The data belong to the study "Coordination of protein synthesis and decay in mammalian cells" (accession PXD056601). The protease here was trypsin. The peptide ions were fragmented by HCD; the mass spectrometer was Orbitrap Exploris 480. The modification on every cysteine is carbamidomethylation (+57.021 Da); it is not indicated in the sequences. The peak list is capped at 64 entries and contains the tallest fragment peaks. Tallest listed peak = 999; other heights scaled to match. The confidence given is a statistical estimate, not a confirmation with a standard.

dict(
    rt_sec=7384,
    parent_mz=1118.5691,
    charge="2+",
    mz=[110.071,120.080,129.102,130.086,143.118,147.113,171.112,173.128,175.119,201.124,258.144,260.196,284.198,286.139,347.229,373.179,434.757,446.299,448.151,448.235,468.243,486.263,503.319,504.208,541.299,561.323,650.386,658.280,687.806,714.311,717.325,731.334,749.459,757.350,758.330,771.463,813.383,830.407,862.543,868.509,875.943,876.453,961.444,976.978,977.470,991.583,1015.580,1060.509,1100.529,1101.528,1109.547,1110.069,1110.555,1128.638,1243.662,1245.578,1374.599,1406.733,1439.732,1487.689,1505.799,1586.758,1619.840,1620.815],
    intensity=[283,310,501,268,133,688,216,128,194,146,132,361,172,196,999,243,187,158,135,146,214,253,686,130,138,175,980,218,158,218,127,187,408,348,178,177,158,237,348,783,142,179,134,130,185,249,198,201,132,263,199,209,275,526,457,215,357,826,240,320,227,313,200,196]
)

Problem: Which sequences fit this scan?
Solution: LGLSDMNVYDHELVFGVSLK (very high)

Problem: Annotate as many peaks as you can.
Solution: 147.113 y1, 260.196 y2, 347.229 y3, 446.299 y4, 503.319 y5, 650.386 y6, 749.459 y7, 862.543 y8, 991.583 y9, 1128.638 y10, 1243.662 y11, 1406.733 y12, 1505.799 y13, 1619.840 y14, 875.943 y15^2, 976.978 y17^2, 171.112 b2, 284.198 b3, 486.263 b5, 731.334 b7, 830.407 b8, 1374.599 b12, 687.806 b12^2, 1487.689 b13, 1586.758 b14, 129.102 y1-18, 130.086 y1-17, 468.243 b5-18, 714.311 b7-17, 813.383 b8-17, 143.118 a2, 1109.547 prec-18^2, 1110.069 prec-17^2, 173.128 int. LS-28, 201.124 int. LS, 258.144 int. GLS, 448.151 int. SDMN, 110.071 imm H, 120.080 imm F, 876.453 y15^2 M+1